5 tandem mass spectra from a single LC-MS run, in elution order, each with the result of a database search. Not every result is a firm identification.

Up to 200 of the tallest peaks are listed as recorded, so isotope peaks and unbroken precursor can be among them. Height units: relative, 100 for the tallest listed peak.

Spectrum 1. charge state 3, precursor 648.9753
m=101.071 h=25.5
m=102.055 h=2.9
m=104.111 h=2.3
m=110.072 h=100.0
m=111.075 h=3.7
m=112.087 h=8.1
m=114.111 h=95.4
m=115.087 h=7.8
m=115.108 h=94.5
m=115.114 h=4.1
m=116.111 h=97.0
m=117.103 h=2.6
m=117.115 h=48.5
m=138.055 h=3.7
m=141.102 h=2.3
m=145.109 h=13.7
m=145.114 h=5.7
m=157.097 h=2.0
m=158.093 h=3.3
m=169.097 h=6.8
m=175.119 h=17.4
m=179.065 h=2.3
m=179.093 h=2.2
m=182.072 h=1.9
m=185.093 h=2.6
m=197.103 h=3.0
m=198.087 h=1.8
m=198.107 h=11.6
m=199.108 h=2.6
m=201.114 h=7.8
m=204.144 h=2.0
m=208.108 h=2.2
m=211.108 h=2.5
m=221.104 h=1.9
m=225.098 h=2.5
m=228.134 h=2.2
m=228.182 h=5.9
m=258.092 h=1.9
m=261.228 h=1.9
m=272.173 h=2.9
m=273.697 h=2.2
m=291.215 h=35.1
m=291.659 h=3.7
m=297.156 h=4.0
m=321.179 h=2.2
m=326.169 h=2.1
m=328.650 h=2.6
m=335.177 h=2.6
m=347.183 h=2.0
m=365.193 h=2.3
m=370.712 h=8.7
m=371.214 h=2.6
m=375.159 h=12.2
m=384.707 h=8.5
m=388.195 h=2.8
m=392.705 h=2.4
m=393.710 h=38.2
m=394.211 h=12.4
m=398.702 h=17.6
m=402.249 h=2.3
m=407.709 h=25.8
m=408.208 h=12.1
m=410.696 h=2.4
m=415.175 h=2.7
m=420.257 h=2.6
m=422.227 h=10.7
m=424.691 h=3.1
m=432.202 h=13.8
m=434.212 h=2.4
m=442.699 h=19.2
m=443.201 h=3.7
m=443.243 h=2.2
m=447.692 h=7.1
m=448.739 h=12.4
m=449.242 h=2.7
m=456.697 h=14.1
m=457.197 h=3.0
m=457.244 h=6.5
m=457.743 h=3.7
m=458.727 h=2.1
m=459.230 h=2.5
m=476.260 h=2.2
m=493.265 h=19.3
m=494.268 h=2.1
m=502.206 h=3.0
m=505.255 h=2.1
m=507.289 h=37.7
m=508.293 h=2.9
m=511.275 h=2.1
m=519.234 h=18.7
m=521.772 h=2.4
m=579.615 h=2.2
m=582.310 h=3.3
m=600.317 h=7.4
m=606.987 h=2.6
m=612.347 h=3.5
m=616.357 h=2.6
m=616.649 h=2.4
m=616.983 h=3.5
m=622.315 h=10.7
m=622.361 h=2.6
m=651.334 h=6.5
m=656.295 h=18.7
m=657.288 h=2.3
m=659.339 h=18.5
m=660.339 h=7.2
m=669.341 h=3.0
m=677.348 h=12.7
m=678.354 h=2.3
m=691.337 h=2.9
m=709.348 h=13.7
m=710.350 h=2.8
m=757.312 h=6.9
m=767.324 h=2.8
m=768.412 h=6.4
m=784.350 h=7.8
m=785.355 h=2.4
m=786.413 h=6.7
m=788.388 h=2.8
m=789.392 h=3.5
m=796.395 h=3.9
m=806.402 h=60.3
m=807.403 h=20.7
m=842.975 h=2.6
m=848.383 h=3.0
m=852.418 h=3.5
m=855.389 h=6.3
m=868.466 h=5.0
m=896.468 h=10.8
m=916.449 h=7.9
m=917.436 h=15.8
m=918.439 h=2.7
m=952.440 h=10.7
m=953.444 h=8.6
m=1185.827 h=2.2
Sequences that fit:
#1 (itraq4)-HASAPS(ph)HVQPSDSEK(itraq4)	medium
#2 (itraq4)-HAS(ph)APSHVQPSDSEK(itraq4)	very low
Protein's organism: Mus musculus
Fragment ions, assuming the first:
  291.215 y1
  420.257 y2
  507.289 y3
  622.315 y4
  709.348 y5
  806.402 y6
  511.275 b4
  456.697 b7++
  402.249 y2-H2O
  691.337 y5-H2O
  788.388 y6-H2O
  916.449 y7-H2O
  917.436 y7-NH3
  458.727 y7-H2O++
  422.227 b3-H2O
  493.265 b4-H2O
  677.348 b6-H3PO4
  757.312 b6-H2O
  407.709 b7-H3PO4++
  447.692 b7-H2O++
  457.244 b8-H3PO4++
  141.102 internal-AP-CO
  157.097 internal-PS-CO
  169.097 internal-AP
  185.093 internal-PS
  228.134 internal-VQ
  365.193 internal-HVQ
  101.071 Q immonium
  102.055 E immonium
  110.072 H immonium
  145.109 intact tag
  114.111 reporter ion
  115.108 reporter ion
  115.114 reporter ion
  116.111 reporter ion
  117.103 reporter ion
  117.115 reporter ion
  111.075 H immonium isotope
  408.208 b7-H3PO4++ isotope
  457.197 b7++ isotope
  457.743 b8-H3PO4++ isotope
  459.230 y7-H2O++ isotope
  494.268 b4-H2O isotope
  508.293 y3 isotope
  678.354 b6-H3PO4 isotope
  710.350 y5 isotope
  807.403 y6 isotope
  918.439 y7-NH3 isotope

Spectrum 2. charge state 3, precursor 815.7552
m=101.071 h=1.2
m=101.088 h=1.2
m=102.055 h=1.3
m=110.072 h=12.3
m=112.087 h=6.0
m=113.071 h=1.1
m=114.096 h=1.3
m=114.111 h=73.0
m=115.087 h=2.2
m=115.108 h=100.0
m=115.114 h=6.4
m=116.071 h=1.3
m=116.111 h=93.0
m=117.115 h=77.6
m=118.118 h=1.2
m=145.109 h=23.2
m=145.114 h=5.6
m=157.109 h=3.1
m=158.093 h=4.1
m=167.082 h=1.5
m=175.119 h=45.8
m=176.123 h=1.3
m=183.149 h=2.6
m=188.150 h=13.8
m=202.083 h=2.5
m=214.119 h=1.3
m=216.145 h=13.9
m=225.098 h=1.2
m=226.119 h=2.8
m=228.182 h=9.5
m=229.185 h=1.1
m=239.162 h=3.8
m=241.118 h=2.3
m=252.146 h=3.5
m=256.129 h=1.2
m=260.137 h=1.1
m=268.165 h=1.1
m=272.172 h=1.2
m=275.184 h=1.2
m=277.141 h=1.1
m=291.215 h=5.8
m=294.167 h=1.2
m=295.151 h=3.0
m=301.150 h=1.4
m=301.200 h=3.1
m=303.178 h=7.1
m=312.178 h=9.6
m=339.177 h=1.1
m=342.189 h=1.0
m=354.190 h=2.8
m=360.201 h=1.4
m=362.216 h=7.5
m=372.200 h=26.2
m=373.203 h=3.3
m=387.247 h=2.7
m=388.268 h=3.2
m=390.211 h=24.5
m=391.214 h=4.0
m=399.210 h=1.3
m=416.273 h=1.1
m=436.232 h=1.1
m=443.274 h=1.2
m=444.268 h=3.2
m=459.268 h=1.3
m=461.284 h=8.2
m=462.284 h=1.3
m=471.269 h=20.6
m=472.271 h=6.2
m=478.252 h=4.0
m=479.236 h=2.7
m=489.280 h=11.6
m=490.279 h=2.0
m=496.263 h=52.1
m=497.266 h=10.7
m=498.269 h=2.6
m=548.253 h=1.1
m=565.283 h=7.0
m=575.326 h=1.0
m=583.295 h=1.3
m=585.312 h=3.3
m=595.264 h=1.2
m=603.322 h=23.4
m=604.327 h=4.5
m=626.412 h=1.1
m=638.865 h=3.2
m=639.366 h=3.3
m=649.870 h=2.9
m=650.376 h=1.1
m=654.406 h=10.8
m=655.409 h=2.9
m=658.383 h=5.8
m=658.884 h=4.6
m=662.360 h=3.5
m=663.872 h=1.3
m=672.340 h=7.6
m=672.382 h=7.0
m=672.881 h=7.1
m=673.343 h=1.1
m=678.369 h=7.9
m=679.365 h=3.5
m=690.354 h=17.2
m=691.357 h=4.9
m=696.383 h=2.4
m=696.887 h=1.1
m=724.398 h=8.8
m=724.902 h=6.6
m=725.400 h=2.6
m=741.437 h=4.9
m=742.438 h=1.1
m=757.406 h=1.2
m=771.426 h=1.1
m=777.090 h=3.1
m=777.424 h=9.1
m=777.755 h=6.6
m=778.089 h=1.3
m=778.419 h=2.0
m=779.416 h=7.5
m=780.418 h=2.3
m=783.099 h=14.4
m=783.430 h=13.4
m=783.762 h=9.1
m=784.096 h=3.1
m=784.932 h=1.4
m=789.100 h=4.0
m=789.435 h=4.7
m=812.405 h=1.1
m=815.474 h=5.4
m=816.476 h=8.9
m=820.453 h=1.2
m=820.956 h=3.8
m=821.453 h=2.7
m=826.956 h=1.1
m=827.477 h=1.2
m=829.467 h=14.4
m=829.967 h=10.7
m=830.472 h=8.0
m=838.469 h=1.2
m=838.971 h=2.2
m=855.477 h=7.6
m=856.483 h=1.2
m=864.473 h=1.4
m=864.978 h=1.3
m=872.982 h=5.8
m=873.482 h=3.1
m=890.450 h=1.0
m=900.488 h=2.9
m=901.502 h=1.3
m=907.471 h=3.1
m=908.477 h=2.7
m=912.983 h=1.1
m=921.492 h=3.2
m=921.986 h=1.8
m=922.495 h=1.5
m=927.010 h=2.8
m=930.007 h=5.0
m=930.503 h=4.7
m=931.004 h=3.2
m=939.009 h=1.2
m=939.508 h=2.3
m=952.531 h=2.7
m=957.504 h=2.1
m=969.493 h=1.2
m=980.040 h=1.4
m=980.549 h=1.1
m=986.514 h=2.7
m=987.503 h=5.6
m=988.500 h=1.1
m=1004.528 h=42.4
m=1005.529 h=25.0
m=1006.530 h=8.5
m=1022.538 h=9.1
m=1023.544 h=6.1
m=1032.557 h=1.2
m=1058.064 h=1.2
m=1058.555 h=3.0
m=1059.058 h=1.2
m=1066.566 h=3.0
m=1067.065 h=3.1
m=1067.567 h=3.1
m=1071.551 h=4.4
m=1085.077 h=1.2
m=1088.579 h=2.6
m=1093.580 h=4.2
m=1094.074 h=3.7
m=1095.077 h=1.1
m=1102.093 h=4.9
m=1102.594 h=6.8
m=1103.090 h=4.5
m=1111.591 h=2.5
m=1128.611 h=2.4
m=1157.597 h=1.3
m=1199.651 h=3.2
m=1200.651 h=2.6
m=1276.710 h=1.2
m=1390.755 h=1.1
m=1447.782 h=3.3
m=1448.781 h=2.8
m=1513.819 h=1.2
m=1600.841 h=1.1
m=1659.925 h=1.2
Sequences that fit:
#1 (itraq4)-ASSVNSPLGNK(itraq4)PQTLS(ph)PSHR	fairly high
Elemental formula: C95[13C]6H170N31[15N]2O35P
Share of listed intensity explained: 80%
Protein's organism: Mus musculus
Fragment ions:
  175.119 y1
  312.178 y2
  399.210 y3
  496.263 y4
  216.145 b1
  303.178 b2
  390.211 b3
  489.280 b4
  603.322 b5
  690.354 b6
  900.488 b8
  957.504 b9
  1071.551 b10
  672.382 b11++
  784.932 b13++
  157.109 y1-H2O
  158.093 y1-NH3
  294.167 y2-H2O
  295.151 y2-NH3
  478.252 y4-H2O
  479.236 y4-NH3
  565.283 y5-H3PO4
  678.369 y6-H3PO4
  779.416 y7-H3PO4
  907.471 y8-H3PO4
  1004.528 y9-H3PO4
  638.865 y10-H3PO4++
  1390.755 y11-H3PO4
  1447.782 y12-H3PO4
  724.398 y12-H3PO4++
  829.467 y14-H3PO4++
  872.982 y15-H3PO4++
  930.007 y16-H3PO4++
  1066.566 y19-H3PO4++
  372.200 b3-H2O
  471.269 b4-H2O
  585.312 b5-H2O
  672.340 b6-H2O
  939.508 b9-H2O
  663.872 b11-NH3++
  188.150 a1
  275.184 a2
  362.216 a3
  461.284 a4
  575.326 a5
  662.360 a6
  783.099 parent-H3PO4+++
  202.083 internal-NS
  214.119 internal-VN
  225.098 internal-SH
  226.119 internal-PQ
  268.165 internal-PLG
  301.150 internal-SVN
  387.247 internal-NK(itraq4)
  444.268 internal-GNK(itraq4)
  654.406 internal-PLGNK(itraq4)
  101.071 Q immonium
  110.072 H immonium
  112.087 R-NH3 immonium
  145.109 intact tag
  114.111 reporter ion
  115.108 reporter ion
  115.114 reporter ion
  116.111 reporter ion
  117.115 reporter ion
  118.118 reporter ion isotope
  176.123 y1 isotope
  373.203 b3-H2O isotope
  391.214 b3 isotope
  462.284 a4 isotope
  472.271 b4-H2O isotope
  490.279 b4 isotope
  497.266 y4 isotope
  498.269 y4 2nd isotope
  604.327 b5 isotope
  639.366 y10-H3PO4++ isotope
  655.409 internal-PLGNK(itraq4) isotope
  672.881 b11++ isotope
  673.343 b6-H2O isotope
  691.357 b6 isotope
  724.902 y12-H3PO4++ isotope
  725.400 y12-H3PO4++ 2nd isotope
  780.418 y7-H3PO4 isotope
  783.430 parent-H3PO4+++ isotope
  783.762 parent-H3PO4+++ 2nd isotope
  784.096 parent-H3PO4+++ 3rd isotope
  829.967 y14-H3PO4++ isotope
  830.472 y14-H3PO4++ 2nd isotope
  873.482 y15-H3PO4++ isotope
  908.477 y8-H3PO4 isotope
  930.503 y16-H3PO4++ isotope
  931.004 y16-H3PO4++ 2nd isotope
  1005.529 y9-H3PO4 isotope
  1006.530 y9-H3PO4 2nd isotope
  1067.065 y19-H3PO4++ isotope
  1067.567 y19-H3PO4++ 2nd isotope
  1448.781 y12-H3PO4 isotope

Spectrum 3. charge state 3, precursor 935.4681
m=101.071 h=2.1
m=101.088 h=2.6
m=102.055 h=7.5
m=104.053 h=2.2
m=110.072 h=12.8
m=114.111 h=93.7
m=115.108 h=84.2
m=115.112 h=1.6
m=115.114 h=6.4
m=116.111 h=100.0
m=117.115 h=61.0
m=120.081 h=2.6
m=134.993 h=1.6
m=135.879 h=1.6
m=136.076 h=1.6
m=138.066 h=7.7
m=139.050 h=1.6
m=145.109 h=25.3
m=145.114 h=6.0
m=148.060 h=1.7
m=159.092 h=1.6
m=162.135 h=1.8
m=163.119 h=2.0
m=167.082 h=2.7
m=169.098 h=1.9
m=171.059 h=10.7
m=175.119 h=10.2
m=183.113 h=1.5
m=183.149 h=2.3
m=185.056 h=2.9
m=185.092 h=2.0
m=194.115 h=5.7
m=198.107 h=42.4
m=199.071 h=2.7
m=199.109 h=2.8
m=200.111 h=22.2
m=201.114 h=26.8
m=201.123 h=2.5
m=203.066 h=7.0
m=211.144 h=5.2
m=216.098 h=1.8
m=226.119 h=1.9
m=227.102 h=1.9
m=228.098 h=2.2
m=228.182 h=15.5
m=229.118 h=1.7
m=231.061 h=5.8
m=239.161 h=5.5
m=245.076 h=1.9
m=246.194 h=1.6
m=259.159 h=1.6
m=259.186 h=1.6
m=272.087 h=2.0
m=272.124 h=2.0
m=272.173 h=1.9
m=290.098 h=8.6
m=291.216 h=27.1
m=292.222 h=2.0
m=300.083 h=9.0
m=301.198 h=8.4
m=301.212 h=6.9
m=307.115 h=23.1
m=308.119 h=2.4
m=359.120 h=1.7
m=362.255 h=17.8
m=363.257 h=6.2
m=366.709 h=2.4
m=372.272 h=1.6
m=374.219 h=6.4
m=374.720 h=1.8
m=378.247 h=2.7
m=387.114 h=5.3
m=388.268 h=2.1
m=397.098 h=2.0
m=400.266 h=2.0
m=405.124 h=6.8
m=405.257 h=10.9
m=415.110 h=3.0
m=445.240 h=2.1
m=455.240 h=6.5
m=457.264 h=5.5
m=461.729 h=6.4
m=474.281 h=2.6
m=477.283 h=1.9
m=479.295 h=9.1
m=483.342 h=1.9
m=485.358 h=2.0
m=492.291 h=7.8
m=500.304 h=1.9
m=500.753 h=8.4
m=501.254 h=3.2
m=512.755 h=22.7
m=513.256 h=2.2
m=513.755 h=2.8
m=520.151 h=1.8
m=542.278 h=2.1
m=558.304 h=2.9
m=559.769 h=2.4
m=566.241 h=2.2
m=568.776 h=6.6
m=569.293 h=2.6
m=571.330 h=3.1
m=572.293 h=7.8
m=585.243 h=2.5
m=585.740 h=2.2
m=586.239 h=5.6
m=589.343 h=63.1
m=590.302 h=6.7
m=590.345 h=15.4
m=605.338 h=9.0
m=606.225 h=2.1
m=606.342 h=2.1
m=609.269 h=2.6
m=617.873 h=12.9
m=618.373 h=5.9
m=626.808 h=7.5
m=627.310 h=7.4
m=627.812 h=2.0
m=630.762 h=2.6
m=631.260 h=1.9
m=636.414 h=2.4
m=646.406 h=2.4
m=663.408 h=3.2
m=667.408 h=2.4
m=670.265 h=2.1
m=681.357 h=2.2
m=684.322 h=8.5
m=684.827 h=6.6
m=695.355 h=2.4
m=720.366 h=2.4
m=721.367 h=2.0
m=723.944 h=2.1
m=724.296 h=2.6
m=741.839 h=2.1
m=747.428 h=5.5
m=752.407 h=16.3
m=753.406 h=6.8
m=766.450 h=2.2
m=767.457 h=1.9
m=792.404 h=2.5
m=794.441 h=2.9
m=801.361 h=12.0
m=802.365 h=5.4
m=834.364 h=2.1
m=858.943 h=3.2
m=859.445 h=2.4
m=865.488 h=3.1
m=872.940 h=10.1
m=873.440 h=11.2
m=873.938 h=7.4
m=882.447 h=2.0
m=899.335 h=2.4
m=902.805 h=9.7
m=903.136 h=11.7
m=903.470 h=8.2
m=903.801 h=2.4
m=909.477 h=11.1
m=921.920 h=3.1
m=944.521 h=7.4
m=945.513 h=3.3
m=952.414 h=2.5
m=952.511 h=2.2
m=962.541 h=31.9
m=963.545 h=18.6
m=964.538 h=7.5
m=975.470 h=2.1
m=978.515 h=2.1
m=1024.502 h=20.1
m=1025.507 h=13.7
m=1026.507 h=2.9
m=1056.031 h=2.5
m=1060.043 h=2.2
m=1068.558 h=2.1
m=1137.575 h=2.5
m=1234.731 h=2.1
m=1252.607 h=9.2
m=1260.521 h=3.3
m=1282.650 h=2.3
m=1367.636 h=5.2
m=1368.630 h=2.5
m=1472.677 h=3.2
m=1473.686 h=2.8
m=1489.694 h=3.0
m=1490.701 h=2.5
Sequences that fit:
#1 (itraq4)-RSS(ph)DGGDGEGSELVK(itraq4)PLYPSNK(itraq4)	low
#2 (itraq4)-RS(ph)SDGGDGEGSELVK(itraq4)PLYPSNK(itraq4)	very low
#3 (itraq4)-RSSDGGDGEGS(ph)ELVK(itraq4)PLYPSNK(itraq4)	very low
Protein's organism: Mus musculus
Fragment ions, assuming the first:
  291.216 y1
  405.257 y2
  492.291 y3
  589.343 y4
  752.407 y5
  865.488 y6
  962.541 y7
  1234.731 y8
  617.873 y8++
  667.408 y9++
  723.944 y10++
  1252.607 y21++
  301.212 b1
  670.265 b4
  899.335 b7
  921.920 b15++
  474.281 y3-H2O
  571.330 y4-H2O
  944.521 y7-H2O
  945.513 y7-NH3
  457.264 b3-H3PO4
  572.293 b4-H3PO4
  801.361 b7-H3PO4
  566.241 b11-H3PO4++
  606.225 b11-H2O++
  1260.521 b12-H3PO4
  630.762 b12-H3PO4++
  1472.677 b14-H3PO4
  872.940 b15-H3PO4++
  902.805 parent-H3PO4+++
  359.120 internal-GDGE
  483.342 internal-K(itraq4)PL
  485.358 internal-LVK(itraq4)
  646.406 internal-K(itraq4)PLY
  102.055 E immonium
  136.076 Y immonium
  145.109 intact tag
  114.111 reporter ion
  115.108 reporter ion
  115.112 reporter ion
  115.114 reporter ion
  116.111 reporter ion
  117.115 reporter ion
  292.222 y1 isotope
  590.345 y4 isotope
  618.373 y8++ isotope
  631.260 b12-H3PO4++ isotope
  753.406 y5 isotope
  802.365 b7-H3PO4 isotope
  873.440 b15-H3PO4++ isotope
  873.938 b15-H3PO4++ 2nd isotope
  903.136 parent-H3PO4+++ isotope
  903.470 parent-H3PO4+++ 2nd isotope
  903.801 parent-H3PO4+++ 3rd isotope
  963.545 y7 isotope
  1473.686 b14-H3PO4 isotope

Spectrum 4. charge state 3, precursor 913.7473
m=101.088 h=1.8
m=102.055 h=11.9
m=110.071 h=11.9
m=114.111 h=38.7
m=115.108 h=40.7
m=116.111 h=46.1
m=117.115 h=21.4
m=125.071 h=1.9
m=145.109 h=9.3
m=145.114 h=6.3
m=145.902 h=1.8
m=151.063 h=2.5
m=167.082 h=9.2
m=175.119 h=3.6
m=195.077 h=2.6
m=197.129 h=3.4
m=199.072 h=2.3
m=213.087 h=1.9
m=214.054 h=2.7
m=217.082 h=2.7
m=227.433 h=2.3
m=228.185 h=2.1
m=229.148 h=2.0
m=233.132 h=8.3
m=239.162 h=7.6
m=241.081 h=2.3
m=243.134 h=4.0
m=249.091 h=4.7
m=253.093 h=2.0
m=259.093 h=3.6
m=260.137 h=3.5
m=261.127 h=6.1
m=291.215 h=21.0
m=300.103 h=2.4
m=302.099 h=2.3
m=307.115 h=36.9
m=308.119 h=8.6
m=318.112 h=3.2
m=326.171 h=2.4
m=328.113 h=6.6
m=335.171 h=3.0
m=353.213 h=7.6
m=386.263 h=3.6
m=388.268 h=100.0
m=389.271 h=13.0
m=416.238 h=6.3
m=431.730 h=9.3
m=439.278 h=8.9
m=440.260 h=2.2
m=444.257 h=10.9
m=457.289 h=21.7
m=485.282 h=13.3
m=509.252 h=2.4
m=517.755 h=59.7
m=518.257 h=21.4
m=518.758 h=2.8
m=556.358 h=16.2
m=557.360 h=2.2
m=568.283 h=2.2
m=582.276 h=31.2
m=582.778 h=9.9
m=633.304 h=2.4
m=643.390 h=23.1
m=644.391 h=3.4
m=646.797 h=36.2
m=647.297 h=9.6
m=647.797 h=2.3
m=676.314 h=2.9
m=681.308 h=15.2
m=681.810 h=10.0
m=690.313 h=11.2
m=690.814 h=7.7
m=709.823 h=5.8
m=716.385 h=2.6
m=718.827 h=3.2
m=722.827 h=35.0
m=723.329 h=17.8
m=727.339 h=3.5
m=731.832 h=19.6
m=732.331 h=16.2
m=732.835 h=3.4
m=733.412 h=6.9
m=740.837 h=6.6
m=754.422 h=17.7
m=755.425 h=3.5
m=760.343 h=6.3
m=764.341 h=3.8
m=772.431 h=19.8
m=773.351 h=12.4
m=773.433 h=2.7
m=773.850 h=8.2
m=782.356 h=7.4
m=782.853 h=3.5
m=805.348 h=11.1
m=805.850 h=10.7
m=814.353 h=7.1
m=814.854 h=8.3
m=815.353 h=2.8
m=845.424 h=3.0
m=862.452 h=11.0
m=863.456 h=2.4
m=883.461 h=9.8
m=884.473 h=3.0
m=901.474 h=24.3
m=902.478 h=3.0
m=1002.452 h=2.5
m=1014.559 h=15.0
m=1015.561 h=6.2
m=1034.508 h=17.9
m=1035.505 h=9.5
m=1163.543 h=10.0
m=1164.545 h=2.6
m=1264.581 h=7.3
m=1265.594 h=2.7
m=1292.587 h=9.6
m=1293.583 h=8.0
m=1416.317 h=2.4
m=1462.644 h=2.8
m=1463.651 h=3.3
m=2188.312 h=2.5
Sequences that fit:
#1 (itraq4)-DRFGLEGDEESTM(ox)LEESVS(ph)PK(itraq4)	high
Elemental formula: C106[13C]6H180N27[15N]2O46PS
Share of listed intensity explained: 70%
Protein's organism: Mus musculus
Fragment ions:
  291.215 y1
  388.268 y2
  260.137 b1
  416.238 b2
  733.412 b5
  862.452 b6
  431.730 b6++
  1034.508 b8
  517.755 b8++
  1163.543 b9
  582.276 b9++
  1292.587 b10
  646.797 b10++
  690.313 b11++
  740.837 b12++
  814.353 b13++
  457.289 y3-H3PO4
  229.148 y3-H3PO4++
  556.358 y4-H3PO4
  643.390 y5-H3PO4
  772.431 y6-H3PO4
  1014.559 y8-H3PO4
  716.385 b5-NH3
  845.424 b6-NH3
  681.308 b11-H2O++
  1462.644 b12-H2O
  1463.651 b12-NH3
  731.832 b12-H2O++
  805.348 b13-H2O++
  199.072 internal-ES-H2O
  217.082 internal-ES
  233.132 internal-M(ox)L-CO
  241.081 internal-EE-H2O
  243.134 internal-LE
  249.091 internal-TM(ox)
  259.093 internal-EE
  261.127 internal-M(ox)L
  302.099 internal-EGD
  102.055 E immonium
  145.109 intact tag
  114.111 reporter ion
  115.108 reporter ion
  116.111 reporter ion
  117.115 reporter ion
  389.271 y2 isotope
  518.257 b8++ isotope
  518.758 b8++ 2nd isotope
  557.360 y4-H3PO4 isotope
  582.778 b9++ isotope
  644.391 y5-H3PO4 isotope
  647.297 b10++ isotope
  647.797 b10++ 2nd isotope
  681.810 b11-H2O++ isotope
  690.814 b11++ isotope
  732.331 b12-H2O++ isotope
  732.835 b12-H2O++ 2nd isotope
  773.433 y6-H3PO4 isotope
  805.850 b13-H2O++ isotope
  814.854 b13++ isotope
  815.353 b13++ 2nd isotope
  863.456 b6 isotope
  1015.561 y8-H3PO4 isotope
  1035.505 b8 isotope
  1164.545 b9 isotope
  1293.583 b10 isotope

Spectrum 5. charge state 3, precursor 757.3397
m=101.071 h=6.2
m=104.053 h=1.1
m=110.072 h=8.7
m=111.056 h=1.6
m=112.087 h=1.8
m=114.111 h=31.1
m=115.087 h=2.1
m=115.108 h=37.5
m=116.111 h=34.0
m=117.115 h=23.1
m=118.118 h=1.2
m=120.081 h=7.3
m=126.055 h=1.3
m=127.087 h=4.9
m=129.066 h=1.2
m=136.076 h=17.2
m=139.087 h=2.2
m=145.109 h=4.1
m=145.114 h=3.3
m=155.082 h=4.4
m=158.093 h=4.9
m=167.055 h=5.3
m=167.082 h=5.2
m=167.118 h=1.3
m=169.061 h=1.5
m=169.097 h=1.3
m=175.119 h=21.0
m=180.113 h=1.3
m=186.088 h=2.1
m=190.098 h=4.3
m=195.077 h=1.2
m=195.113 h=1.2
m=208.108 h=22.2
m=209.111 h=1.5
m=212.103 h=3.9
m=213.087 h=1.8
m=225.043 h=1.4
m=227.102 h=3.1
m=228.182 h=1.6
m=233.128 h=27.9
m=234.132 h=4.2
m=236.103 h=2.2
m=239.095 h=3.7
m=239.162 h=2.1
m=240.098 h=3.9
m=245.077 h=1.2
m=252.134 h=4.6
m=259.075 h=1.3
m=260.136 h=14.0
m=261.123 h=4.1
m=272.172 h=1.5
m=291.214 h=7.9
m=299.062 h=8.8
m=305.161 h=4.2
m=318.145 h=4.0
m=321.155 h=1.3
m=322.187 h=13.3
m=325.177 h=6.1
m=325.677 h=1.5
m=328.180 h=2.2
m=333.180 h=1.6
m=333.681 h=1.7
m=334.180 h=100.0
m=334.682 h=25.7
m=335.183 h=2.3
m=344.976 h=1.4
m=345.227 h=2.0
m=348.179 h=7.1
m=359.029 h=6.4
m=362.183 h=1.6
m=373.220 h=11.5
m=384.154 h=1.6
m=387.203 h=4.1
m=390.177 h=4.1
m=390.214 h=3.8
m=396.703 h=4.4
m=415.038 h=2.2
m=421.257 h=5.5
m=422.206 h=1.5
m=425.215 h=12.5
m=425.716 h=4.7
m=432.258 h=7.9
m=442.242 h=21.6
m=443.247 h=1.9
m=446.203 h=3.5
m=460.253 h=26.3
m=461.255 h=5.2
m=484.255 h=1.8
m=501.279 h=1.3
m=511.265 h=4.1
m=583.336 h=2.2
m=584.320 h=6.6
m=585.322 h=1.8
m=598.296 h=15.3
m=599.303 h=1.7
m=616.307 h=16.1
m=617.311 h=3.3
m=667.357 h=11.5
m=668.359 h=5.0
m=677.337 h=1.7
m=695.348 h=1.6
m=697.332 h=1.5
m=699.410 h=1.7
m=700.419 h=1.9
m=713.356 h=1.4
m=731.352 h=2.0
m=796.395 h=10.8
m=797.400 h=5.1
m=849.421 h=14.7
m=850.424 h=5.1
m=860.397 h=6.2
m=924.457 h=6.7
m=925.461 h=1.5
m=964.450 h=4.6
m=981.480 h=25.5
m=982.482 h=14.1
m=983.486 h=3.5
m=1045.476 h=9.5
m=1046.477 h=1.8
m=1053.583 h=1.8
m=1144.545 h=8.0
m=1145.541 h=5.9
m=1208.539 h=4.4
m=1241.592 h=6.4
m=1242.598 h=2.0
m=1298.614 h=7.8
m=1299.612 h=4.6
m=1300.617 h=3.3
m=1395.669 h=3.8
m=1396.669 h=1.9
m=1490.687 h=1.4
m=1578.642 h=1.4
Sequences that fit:
#1 (itraq4)-DLSSS(ph)PPGPYGQEM(ox)YVFR	medium
#2 (itraq4)-DLSS(ph)SPPGPYGQEM(ox)YVFR	very low
Protein's organism: Mus musculus
Fragment ions, assuming the first:
  175.119 y1
  322.187 y2
  421.257 y3
  584.320 y4
  731.352 y5
  860.397 y6
  1045.476 y8
  1208.539 y9
  260.136 b1
  373.220 b2
  460.253 b3
  158.093 y1-NH3
  305.161 y2-NH3
  667.357 y5-CH4SO
  796.395 y6-CH4SO
  924.457 y7-CH4SO
  981.480 y8-CH4SO
  1144.545 y9-CH4SO
  1241.592 y10-CH4SO
  1298.614 y11-CH4SO
  1395.669 y12-CH4SO
  442.242 b3-H2O
  616.307 b5-H3PO4
  713.356 b6-H3PO4
  345.227 a2
  432.258 a3
  252.134 internal-PPG
  318.145 internal-GPY
  446.203 internal-PYGQ
  101.071 Q immonium
  104.053 M immonium
  112.087 R-NH3 immonium
  120.081 F immonium
  136.076 Y immonium
  145.109 intact tag
  114.111 reporter ion
  115.108 reporter ion
  116.111 reporter ion
  117.115 reporter ion
  118.118 reporter ion isotope
  443.247 b3-H2O isotope
  461.255 b3 isotope
  585.322 y4 isotope
  617.311 b5-H3PO4 isotope
  668.359 y5-CH4SO isotope
  797.400 y6-CH4SO isotope
  925.461 y7-CH4SO isotope
  982.482 y8-CH4SO isotope
  983.486 y8-CH4SO 2nd isotope
  1046.477 y8 isotope
  1145.541 y9-CH4SO isotope
  1242.598 y10-CH4SO isotope
  1299.612 y11-CH4SO isotope
  1300.617 y11-CH4SO 2nd isotope
  1396.669 y12-CH4SO isotope

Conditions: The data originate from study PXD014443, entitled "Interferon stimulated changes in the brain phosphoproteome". Origin (species): Mus musculus. The study asks how type I interferon (IFN-α) changes protein phosphorylation in the brain. Primary mouse microglia and astrocytes were treated with IFN-α for 0, 5, 15 and 30 min, and cerebella of transgenic GIFN39 mice with brain-targeted IFN-α production were compared with wild-type mice. Conditions were multiplexed with isobaric labels, and peptides were split into phospho-enriched and non-phosphorylated populations with HILIC fractionation. Proteolytic enzyme: trypsin. The instrument used was Q Exactive.